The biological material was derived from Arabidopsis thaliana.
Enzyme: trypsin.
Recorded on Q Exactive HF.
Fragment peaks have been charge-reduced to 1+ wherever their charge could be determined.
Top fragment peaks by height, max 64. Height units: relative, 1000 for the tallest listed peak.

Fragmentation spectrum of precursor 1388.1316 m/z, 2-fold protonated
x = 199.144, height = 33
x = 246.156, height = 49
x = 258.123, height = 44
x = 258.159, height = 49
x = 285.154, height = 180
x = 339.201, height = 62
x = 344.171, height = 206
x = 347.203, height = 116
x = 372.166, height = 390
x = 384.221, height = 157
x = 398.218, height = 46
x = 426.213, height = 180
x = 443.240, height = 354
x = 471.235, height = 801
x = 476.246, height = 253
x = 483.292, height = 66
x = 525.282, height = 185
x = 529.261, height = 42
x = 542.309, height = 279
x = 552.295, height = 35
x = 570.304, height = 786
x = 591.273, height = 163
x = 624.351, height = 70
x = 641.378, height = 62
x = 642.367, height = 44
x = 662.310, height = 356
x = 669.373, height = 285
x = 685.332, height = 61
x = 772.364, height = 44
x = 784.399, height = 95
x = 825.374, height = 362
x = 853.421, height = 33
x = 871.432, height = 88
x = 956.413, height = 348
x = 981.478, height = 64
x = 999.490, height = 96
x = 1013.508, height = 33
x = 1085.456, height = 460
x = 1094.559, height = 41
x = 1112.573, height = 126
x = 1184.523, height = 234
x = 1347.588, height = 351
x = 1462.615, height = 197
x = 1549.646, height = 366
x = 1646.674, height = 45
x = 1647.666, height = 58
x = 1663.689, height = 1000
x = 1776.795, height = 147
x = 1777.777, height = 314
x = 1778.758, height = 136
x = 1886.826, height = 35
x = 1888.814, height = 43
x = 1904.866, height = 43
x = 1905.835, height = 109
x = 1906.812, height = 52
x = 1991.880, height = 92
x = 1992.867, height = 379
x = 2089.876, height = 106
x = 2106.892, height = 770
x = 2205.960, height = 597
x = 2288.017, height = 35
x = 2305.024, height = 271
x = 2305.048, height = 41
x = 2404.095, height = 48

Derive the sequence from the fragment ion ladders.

Neutral mass 2774.249 Da (precursor m/z 1388.1316, 2+).

Here is the y series, read from the C-terminus and starting from water plus a proton (19.018):
y2 246.156: +227.138 = perhaps A + R, or L/I + N, or Q + V (order unknown)
y3 347.203: +101.047 = T
y4 476.246: +129.043 = E
y5 591.273: +115.027 = D
y6 662.310: +71.037 = A
y7 825.374: +163.064 = Y
y8 956.413: +131.039 = M
y9 1085.456: +129.043 = E
y10 1184.523: +99.067 = V
y11 1347.588: +163.065 = Y
y12 1462.615: +115.027 = D
y13 1549.646: +87.031 = S
y14 1663.689: +114.043 = N
y 1991.880: +328.191 = an unassigned stretch
y 2106.892: +115.012 = D
y 2205.960: +99.068 = V
y 2305.024: +99.064 = V
y 2404.095: +99.071 = V
The gap from the last y ion to the whole peptide (MH+) is 371.16, which corresponds to an unassigned stretch

b series, N-terminal residue first, counted from a proton (1.007):
b 372.166: +371.159 = an unassigned stretch
b 471.235: +99.069 = V
b 570.304: +99.069 = V
b 669.373: +99.069 = V
b 784.399: +115.026 = D
b 871.432: +87.033 = S
b 999.490: +128.058 = Q
b 1112.573: +113.083 = L/I

Reading, N- to C-terminus: [gap 371.159]VVVDSQLNSDYVEMYADET[gap 227.138] (unresolved stretches are given as masses). I and L are not distinguished.

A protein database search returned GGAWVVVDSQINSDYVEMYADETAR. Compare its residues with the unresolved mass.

GGAW weighs 371.159, for the gap of 371.159.
AR weighs 227.138, for the gap of 227.138.
The whole peptide comes to 2774.249 Da, against 2774.249 measured.

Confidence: 0.99
Ions assigned:
  199.144 int. VV
  246.156 y2
  258.123 int. AW
  344.171 a4
  347.203 y3
  372.166 b4
  443.240 a5
  471.235 b5
  476.246 y4
  542.309 a6
  552.295 b6-H2O
  570.304 b6
  591.273 y5
  641.378 a7
  662.310 y6
  669.373 b7
  784.399 b8
  825.374 y7
  853.421 b9-H2O
  871.432 b9
  956.413 y8
  981.478 b10-H2O
  999.490 b10
  1085.456 y9
  1094.559 b11-H2O
  1112.573 b11
  1184.523 y10
  1347.588 y11
  1462.615 y12
  1549.646 y13
  1646.674 y14-NH3
  1647.666 y14-NH3 M+1
  1663.689 y14
  1886.826 y16-H2O
  1991.880 y17
  2089.876 y18-NH3
  2106.892 y18
  2205.960 y19
  2288.017 y20-NH3
  2305.024 y20
  2404.095 y21